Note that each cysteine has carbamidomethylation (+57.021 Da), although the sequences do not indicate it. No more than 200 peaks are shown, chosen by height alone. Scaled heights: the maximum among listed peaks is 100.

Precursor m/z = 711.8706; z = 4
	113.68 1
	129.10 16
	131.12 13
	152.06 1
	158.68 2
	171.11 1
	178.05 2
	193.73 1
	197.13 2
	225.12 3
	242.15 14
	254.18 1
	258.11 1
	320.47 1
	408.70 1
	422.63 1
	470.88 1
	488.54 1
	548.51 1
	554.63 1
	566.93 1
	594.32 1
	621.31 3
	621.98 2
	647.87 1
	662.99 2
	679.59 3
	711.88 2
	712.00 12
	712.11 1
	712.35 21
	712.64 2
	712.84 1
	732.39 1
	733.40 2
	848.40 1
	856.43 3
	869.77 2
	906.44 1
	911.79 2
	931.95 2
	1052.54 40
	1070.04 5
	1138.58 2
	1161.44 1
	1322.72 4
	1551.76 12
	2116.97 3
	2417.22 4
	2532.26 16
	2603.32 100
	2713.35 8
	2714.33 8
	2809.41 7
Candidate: LQADAAHSALKQSDDLKPVFDQAFTK
Conf.: 0.90
Also possible: n/a
Modifications: none
Formula: C126H198N34O41
Precursor mass error: +2.8 ppm
Share of listed intensity explained: 67%
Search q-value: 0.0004
Protein: Uncharacterized protein YiaF (yiaF, P0ADK2)
Organism: Escherichia coli
Order not fixed by the main ion series: L1-Q2, A5-D15, L16-K17, P18-V19, F20-D21, Q22-K26
Fragment matches: 129.10 (y1-H2O), 197.13 (int. PV), 225.12 (b2-NH3), 242.15 (b2), 258.11 (int. ADA), 594.32 (y5), 848.40 (b9-NH3), 856.43 (y7), 1052.54 (y9), 1551.76 (b15), 2417.22 (y22), 2532.26 (y23), 2603.32 (y24), 2713.35 (y25-H2O), 2714.33 (y25-H2O 13C)

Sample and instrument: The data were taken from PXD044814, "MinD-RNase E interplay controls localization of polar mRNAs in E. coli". Biological source: Escherichia coli. Recorded for this sample: strain: chi1488 (minicell-producing); material: minicells (cell poles); extract: anti-GFP pull-down of MS2-GFP-bound RNA, on-bead tryptic digest. The proteins underwent trypsin digestion. Instrument of acquisition: Q Exactive Plus. Fragments with a clear isotope pattern were recalculated as singly charged ions.